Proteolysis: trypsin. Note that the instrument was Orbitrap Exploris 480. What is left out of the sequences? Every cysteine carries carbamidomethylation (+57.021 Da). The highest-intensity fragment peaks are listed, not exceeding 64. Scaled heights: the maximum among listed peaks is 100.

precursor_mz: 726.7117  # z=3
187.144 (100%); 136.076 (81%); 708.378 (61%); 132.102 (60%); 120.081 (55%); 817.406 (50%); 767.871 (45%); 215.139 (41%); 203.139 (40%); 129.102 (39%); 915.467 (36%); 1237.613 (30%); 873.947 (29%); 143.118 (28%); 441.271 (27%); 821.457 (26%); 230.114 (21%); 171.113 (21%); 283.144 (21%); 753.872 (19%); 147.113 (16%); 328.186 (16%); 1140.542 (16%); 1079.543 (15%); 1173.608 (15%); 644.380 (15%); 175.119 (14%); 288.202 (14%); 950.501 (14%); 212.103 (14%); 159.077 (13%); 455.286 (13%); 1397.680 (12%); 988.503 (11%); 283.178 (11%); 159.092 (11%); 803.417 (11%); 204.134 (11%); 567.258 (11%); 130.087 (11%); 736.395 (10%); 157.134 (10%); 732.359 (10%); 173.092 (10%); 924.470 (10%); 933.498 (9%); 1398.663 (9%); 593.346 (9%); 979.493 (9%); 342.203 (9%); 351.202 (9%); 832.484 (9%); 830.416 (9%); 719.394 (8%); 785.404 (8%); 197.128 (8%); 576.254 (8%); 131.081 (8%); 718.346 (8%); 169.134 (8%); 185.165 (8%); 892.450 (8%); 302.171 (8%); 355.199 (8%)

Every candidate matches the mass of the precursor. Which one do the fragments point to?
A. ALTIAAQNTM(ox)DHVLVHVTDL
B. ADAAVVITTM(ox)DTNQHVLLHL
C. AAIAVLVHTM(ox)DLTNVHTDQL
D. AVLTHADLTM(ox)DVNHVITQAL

Candidate D. In terms of matched b and y ions, the counts are 1 for A, 1 for B, 1 for C and 12 for D.

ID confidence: very strong
Marked peaks: y1 (132.102); a2 (143.118); b2 (171.113); y2 (203.139); b6 (593.346); b7 (708.378); b14^2 (767.871); b15^2 (817.406); b8 (821.457); b16^2 (873.947); b17-18^2 (915.467); b17^2 (924.470); b18-18^2 (979.493); b18^2 (988.503); b13 (1397.680)